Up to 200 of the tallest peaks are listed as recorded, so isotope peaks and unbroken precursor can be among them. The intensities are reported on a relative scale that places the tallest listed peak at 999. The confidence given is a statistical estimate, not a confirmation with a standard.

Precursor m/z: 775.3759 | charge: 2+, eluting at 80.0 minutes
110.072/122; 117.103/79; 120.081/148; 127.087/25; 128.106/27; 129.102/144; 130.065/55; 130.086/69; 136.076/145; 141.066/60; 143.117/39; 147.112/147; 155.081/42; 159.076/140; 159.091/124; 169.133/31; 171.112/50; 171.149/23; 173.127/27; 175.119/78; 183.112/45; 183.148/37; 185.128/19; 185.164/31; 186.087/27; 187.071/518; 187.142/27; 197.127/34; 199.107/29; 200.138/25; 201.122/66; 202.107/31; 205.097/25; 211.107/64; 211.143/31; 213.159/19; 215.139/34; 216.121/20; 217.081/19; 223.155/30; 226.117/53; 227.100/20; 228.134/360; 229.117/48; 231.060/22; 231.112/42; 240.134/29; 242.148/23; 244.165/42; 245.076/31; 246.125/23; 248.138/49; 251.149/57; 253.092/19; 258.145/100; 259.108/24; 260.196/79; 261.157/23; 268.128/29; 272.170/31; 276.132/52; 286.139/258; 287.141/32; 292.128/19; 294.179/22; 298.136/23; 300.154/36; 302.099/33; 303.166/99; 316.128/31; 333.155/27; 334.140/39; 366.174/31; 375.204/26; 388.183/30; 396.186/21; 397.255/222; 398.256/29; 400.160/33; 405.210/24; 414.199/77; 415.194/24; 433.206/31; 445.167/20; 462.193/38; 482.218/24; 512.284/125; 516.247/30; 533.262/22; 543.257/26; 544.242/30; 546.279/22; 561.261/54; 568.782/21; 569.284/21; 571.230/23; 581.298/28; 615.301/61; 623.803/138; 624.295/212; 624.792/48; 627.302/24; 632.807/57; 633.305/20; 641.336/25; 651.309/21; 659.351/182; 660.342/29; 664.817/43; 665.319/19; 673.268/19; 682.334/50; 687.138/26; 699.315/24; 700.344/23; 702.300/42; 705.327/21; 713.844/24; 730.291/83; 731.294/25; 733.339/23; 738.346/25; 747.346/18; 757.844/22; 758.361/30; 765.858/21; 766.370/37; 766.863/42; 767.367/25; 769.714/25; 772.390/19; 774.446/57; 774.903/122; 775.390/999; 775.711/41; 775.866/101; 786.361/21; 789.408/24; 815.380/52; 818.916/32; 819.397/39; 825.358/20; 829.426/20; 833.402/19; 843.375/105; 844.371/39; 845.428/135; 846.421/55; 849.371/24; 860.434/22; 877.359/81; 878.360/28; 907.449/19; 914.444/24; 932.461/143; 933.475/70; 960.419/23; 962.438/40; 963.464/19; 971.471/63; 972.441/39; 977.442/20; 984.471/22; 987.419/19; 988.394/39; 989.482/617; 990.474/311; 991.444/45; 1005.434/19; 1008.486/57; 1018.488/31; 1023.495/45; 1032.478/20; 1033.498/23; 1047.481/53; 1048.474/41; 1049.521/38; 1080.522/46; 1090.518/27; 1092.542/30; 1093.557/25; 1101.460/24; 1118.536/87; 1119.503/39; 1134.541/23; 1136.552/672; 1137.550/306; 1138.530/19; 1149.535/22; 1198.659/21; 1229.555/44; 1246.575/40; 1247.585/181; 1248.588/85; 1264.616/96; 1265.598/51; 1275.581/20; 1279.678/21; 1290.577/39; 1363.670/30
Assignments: 110.072 immonium H, 120.081 immonium F, 129.102 y1-H2O, 130.086 y1-NH3, 147.112 y1, 159.076 a2, 159.091 immonium W, 187.071 b2, 200.138 int(VQ-CO), 201.122 int(EV-CO), 205.097 int(FG), 211.107 int(EV-H2O), 223.155 int(HI-CO), 228.134 int(VQ), 229.117 int(EV), 248.138 int(QF-CO), 251.149 int(HI), 253.092 int(DH), 258.145 a3, 260.196 y2, 268.128 b3-H2O, 276.132 int(QF), 286.139 b3, 287.141 b3 isotope, 292.128 int(FGS), 333.155 int(QFG), 366.174 int(DHI), 375.204 int(VQF), 396.186 b4-H2O, 397.255 y3, 398.256 y3 isotope, 400.160 int(FDH), 414.199 b4, 512.284 y4, 543.257 b5-H2O, 544.242 b5-NH3, 561.261 b5, 568.782 y9++, 569.284 y9++ isotope, 623.803 y10-H2O++, 624.295 y10-NH3++, 624.792 y10-NH3++ isotope, 632.807 y10++, 633.305 y10++ isotope, 641.336 y5-H2O, 659.351 y5, 682.334 y11++, 705.327 b7, 738.346 y12-NH3++, 766.370 prec-H2O++, 766.863 prec-NH3++, 767.367 prec-NH3++ isotope, 845.428 y6, 914.444 y7-H2O, 932.461 y7, 971.471 y8-H2O, 989.482 y8, 1118.536 y9-H2O, 1136.552 y9, 1137.550 y9 isotope, 1247.585 y10-NH3, 1248.588 y10-NH3 isotope, 1264.616 y10, 1363.670 y11
Possible peptides:
#1 GEVQFGSWFDHIK, 0.99
PTMs: none; Precursor mass error: +0.7 ppm; Matched intensity: 53%; Bonds covered: 11 of 12; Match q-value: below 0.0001; Neutral mass: 1548.737 Da; Order not fixed by the main ion series: G1-E2

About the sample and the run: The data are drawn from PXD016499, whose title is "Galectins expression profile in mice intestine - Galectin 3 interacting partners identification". The sample material stems from Mus musculus. The sample: strain: C57BL/6; material: jejunum enterocytes. The peptides come from proteins digested with trypsin. Which fragmentation method? HCD.